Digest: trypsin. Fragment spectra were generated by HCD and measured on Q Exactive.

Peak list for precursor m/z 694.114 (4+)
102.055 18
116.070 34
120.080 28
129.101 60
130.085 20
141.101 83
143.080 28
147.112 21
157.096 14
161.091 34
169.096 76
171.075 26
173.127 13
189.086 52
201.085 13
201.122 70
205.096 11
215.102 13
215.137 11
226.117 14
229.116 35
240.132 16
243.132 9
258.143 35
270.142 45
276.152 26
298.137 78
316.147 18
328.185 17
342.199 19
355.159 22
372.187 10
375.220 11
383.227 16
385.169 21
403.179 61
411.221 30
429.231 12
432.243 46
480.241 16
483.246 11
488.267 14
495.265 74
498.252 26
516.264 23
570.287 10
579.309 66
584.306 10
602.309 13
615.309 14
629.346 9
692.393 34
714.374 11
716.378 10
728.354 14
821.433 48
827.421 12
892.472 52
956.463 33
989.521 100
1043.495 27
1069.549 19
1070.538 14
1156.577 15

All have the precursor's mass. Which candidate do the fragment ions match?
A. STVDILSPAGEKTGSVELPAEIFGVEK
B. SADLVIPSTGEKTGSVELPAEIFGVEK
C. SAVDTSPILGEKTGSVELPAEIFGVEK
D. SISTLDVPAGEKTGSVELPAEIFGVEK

A
Matching the b and y ions to the spectrum gives 17 for A, 12 for B, 13 for C and 14 for D.

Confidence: secure, 99%
Interpreted peaks: 102.055 immonium E, 120.080 immonium F, 129.101 y1-H2O, 130.085 y1-NH3, 141.101 internal PA-CO, 147.112 y1, 157.096 internal GV, 161.091 a2, 169.096 internal PA, 171.075 b2-H2O, 173.127 internal TV-CO, 189.086 b2, 201.085 internal AE, 201.122 internal TV, 205.096 internal FG, 215.102 internal VD, 215.137 internal EL-CO, 226.117 internal PAG, 229.116 internal DI, 243.132 internal EL, 258.143 y2-H2O, 270.142 b3-H2O, 276.152 y2, 298.137 internal PAE, 316.147 internal TVD, 328.185 internal VDI, 342.199 internal DIL, 355.159 internal PAGE, 375.220 y3, 385.169 b4-H2O, 403.179 b4, 411.221 y7²⁺, 429.231 internal TVDI, 432.243 y4, 488.267 a5, 495.265 y9²⁺, 498.252 b5-H2O, 516.264 b5, 579.309 y5, 615.309 internal PAEIFG, 629.346 b6, 692.393 y6, 716.378 b7, 821.433 y7, 827.421 b17-H2O²⁺, 892.472 y8, 989.521 y9, 1070.538 b11